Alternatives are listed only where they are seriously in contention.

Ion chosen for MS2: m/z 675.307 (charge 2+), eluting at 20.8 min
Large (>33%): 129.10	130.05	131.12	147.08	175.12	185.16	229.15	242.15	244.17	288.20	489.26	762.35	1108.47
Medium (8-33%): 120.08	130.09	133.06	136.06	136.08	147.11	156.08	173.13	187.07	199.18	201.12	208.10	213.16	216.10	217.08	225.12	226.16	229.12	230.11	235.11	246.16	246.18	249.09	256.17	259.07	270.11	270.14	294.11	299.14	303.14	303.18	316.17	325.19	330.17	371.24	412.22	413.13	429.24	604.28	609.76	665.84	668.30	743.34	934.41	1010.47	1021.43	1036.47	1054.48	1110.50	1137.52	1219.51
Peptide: IQSSGDSADWQR, confident
Neutral mass: 1348.599 Da
Fragment ions:
y1+	175.12
b2-NH3+	225.12
b2+	242.15
y2+	303.18
y3+	489.26
y4+	604.28
y11-H2O++	609.76
y6+	762.35
y8+	934.41
y9+	1021.43
y10+	1108.47
y11-NH3+	1219.51

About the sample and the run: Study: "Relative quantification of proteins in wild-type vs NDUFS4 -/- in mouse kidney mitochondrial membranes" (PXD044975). Species of origin: Mus musculus. Sample conditions: material: kidney mitochondrial membranes; genotype: wild type; health: healthy; time: age 4-5 weeks. The protein sample was treated with trypsin for digestion. Note that the data were acquired on Q Exactive HF with HCD fragmentation.